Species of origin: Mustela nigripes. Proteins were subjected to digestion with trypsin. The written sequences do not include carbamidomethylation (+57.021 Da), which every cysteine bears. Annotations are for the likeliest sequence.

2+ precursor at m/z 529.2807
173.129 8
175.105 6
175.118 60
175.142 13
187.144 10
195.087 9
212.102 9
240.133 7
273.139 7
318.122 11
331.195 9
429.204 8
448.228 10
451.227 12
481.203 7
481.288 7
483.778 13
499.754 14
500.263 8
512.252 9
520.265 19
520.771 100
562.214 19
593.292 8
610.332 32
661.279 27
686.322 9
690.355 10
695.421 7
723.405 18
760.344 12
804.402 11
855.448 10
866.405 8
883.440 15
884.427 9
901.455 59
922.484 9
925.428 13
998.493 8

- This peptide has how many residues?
  A total of 8 residues.

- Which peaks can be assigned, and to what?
    175.118 y1
  448.228 y3
  690.355 y5
  804.402 y6
  901.455 y7
  451.227 y7 2+
  481.288 b4
  610.332 b5
  723.405 b6
  883.440 b7
  318.122 y2-NH3
  884.427 y7-NH3
  593.292 b5-NH3
  866.405 b7-NH3
  695.421 a6
  855.448 a7
  520.265 p-H2O 2+
  520.771 p-NH3 2+
  212.102 int PN

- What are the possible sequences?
  RPNIELCR, 99%